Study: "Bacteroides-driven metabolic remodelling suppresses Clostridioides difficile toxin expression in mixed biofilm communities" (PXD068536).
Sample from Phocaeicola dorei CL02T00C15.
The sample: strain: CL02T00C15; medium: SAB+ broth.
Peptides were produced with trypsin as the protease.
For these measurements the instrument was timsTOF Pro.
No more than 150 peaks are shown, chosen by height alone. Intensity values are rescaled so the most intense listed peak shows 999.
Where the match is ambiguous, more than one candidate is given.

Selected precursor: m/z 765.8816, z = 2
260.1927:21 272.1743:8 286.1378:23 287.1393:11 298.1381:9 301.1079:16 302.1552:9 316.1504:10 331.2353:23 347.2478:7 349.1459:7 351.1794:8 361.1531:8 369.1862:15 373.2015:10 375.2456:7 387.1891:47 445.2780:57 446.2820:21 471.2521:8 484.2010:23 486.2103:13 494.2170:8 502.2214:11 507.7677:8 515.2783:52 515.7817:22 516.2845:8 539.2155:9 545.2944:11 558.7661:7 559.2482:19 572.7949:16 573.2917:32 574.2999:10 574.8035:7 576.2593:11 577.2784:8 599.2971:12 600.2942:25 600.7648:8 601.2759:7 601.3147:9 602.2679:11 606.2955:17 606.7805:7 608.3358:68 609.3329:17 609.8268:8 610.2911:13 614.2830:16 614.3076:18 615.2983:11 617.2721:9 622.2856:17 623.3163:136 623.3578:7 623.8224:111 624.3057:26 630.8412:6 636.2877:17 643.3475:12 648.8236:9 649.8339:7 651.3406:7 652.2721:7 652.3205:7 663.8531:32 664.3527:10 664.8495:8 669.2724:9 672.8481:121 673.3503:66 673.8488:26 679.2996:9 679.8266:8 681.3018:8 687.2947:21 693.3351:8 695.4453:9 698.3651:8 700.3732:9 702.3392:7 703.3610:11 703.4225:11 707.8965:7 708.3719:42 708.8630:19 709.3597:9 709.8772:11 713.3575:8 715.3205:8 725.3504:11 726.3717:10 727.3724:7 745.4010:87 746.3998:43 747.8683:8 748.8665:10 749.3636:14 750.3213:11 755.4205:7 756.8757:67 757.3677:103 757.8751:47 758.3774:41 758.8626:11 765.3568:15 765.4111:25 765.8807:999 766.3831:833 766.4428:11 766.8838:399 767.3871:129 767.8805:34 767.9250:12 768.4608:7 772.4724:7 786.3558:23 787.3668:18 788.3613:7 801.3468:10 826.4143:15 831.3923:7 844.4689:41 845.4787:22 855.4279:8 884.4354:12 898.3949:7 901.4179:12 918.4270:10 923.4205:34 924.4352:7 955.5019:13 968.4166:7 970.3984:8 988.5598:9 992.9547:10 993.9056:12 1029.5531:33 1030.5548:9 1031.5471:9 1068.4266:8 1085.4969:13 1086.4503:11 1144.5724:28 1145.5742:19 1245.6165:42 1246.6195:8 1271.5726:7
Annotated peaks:
260.1927 → y2
286.1378 → b3
298.1381 → VTD-H2O internal
316.1504 → VTD internal
331.2353 → y3
387.1891 → b4
445.2780 → y4
446.2820 → y4 isotope
484.2010 → b5-H2O
486.2103 → HYNA internal
502.2214 → b5
515.2783 → y9^2
515.7817 → y9^2 isotope
516.2845 → y9^2 2nd isotope
572.7949 → y10^2
600.7648 → b11^2
608.3358 → y5
614.3076 → y11-H2O^2
623.3163 → y11^2
623.8224 → y11^2 isotope
636.2877 → b12^2
663.8531 → y12-H2O^2
664.3527 → y12-H2O^2 isotope
664.8495 → y12-H2O^2 2nd isotope
669.2724 → b7-H2O
672.8481 → y12^2
673.3503 → y12^2 isotope
673.8488 → y12^2 2nd isotope
687.2947 → b7
708.3719 → y13^2
745.4010 → y6
746.3998 → y6 isotope
756.8757 → parent-H2O^2
757.3677 → parent-NH3^2
757.8751 → parent-NH3^2 isotope
758.3774 → parent-NH3^2 2nd isotope
765.8807 → parent^2
766.3831 → parent^2 isotope
766.8838 → parent^2 2nd isotope
767.3871 → parent^2 3rd isotope
786.3558 → b8
844.4689 → y7
845.4787 → y7 isotope
923.4205 → b9
955.5019 → y8-NH3
1029.5531 → y9
1030.5548 → y9 isotope
1144.5724 → y10
1145.5742 → y10 isotope
1245.6165 → y11
1246.6195 → y11 isotope
1271.5726 → b12
Potential peptides:
1. DAVTDGQVHYNAIK (prob. 0.99)
Calculated mass: 1529.7474 Da
Mass error: +0.8 ppm
Explained intensity: 79%
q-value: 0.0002
Observed mass: 1529.749 Da